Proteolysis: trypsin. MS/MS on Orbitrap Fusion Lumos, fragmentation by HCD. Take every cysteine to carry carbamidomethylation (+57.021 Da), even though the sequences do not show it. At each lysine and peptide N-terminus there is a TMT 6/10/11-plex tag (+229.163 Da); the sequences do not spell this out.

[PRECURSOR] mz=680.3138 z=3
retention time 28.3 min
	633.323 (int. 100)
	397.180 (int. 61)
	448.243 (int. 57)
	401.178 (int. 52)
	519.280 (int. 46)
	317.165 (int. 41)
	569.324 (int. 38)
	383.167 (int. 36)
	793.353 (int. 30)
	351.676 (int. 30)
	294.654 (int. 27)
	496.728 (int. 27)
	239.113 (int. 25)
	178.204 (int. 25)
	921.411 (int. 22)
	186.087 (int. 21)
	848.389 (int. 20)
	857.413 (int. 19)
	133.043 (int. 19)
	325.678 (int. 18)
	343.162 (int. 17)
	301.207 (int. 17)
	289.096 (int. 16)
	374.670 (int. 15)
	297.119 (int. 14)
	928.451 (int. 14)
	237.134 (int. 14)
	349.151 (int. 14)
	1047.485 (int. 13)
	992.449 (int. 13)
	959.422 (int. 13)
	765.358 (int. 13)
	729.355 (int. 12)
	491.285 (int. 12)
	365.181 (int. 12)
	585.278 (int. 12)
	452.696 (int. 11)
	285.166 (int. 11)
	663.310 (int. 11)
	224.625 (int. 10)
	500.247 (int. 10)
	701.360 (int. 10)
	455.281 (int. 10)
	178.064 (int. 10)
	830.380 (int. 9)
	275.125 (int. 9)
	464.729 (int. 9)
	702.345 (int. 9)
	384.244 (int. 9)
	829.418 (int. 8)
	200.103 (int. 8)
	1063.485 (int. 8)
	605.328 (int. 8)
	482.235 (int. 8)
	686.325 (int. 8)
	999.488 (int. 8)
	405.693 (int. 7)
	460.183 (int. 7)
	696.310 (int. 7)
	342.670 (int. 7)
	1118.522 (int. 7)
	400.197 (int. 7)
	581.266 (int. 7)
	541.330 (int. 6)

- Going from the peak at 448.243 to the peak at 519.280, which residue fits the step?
  The gap amounts to 71.037; the matching residue is alanine (A) at residue mass 71.037.

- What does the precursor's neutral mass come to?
  A neutral mass of 2037.920 Da follows from (m/z − 1.00728) × 3.

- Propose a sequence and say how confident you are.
    AM(ox)ANCQAAQGQYVHTGS (99%)

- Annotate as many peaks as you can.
  133.04 = imm. C(cam); 186.09 = AN internal; 200.10 = QA internal; 237.13 = VH internal; 239.11 = HT internal; 289.10 = CQ internal; 301.21 = b1+; 349.15 = GQY internal; 383.17 = y4-H2O+; 384.24 = b2-CH4SO+; 400.20 = YVH internal; 401.18 = y4+; 448.24 = b2+; 455.28 = b3-CH4SO+; 482.24 = y5-H2O+; 491.29 = a3+; 500.25 = y5+; 519.28 = b3+; 569.32 = b4-CH4SO+; 605.33 = a4+; 633.32 = b4+; 663.31 = y6+; 729.36 = b5-CH4SO+; 765.36 = a5+; 793.35 = b5+; 830.38 = y8-H2O+; 848.39 = y8+; 857.41 = b6-CH4SO+; 921.41 = b6+; 928.45 = b7-CH4SO+; 959.42 = y9-NH3+; 992.45 = b7+; 999.49 = b8-CH4SO+; 1047.49 = y10+; 1063.49 = b8+; 1118.52 = y11+

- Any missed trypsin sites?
  No, none.